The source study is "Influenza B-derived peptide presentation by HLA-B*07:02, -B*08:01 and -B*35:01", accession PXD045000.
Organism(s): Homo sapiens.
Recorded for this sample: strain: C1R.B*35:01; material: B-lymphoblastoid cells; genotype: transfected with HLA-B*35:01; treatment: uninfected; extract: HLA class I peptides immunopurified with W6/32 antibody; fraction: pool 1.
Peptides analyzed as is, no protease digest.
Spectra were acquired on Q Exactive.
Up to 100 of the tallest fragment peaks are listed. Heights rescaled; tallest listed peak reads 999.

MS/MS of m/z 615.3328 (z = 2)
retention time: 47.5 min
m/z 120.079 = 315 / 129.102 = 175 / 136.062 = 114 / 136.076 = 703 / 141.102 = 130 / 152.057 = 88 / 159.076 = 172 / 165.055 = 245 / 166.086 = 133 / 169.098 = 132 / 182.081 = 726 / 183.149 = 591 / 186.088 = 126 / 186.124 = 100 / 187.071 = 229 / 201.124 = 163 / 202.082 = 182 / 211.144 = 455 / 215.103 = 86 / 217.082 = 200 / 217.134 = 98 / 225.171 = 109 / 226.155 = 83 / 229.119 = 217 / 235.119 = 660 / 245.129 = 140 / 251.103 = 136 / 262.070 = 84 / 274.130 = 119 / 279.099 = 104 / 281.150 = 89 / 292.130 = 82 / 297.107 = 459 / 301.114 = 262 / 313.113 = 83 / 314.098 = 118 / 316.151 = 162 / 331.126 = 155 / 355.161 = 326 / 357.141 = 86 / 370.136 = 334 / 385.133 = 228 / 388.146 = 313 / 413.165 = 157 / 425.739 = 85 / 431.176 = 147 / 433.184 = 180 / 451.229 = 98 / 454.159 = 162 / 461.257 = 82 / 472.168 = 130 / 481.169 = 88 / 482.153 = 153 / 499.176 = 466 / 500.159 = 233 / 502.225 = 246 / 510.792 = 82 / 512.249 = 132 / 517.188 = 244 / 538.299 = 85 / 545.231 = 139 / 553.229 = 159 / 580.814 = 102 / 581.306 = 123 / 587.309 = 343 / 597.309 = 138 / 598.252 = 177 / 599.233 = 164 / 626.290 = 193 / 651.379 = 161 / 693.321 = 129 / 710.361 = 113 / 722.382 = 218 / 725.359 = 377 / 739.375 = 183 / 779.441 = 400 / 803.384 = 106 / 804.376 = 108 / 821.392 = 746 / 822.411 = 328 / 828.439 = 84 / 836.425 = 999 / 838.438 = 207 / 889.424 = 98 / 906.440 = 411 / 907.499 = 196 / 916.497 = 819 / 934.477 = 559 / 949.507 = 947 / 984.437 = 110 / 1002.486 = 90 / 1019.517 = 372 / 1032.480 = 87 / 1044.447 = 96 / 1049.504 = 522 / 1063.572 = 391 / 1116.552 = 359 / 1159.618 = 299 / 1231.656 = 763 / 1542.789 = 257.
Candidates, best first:
1. LPLSSSHLNVY: 99%
Mods: none | Formula: C56H88N14O17 | Precursor error: +4.8 ppm | Matched intensity: 19% | Backbone bonds with an ion: 5 of 10 | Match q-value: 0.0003 | Source protein: Transcription factor EB (TFEB, P19484) | Species: Homo sapiens | Order taken from the database: L1-P2, S4-H7, L8-N9
Fragment ions:
m/z 136.076: immonium Y
m/z 182.081: y1
m/z 183.149: a2
m/z 211.144: b2
m/z 281.150: y2
m/z 722.382: b7
m/z 906.440: y8
m/z 949.507: b9
m/z 1002.486: y9-NH3
m/z 1019.517: y9